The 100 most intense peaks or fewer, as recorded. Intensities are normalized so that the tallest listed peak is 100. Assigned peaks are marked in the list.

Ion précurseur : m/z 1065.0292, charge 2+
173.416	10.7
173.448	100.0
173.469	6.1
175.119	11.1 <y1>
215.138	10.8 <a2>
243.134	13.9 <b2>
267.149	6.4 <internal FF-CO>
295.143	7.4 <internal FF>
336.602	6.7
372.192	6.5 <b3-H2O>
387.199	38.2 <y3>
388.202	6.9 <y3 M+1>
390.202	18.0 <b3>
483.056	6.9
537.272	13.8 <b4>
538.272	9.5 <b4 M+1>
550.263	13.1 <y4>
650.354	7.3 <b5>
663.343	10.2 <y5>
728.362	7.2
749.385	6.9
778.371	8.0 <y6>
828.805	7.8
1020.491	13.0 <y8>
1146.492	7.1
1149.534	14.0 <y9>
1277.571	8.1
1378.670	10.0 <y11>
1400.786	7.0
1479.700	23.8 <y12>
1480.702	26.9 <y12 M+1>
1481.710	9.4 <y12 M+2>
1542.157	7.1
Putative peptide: EIFFITTQELEDLYPDR (0.99)
Elemental formula: C98H145N21O32
Calculated mass: 2128.0365 Da
Precursor mass error: +3.5 ppm
Intensity explained: 60%
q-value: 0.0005
Neutral mass: 2128.044 Da
Residues whose order the peaks leave open: E1-I2, T7-Q8, L10-E11, P15-D16

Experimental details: Conditions of this sample: material: cell lysate; treatment: vehicle (DMSO); time: 4 h. Protease used: trypsin. Which instrument? Orbitrap Fusion.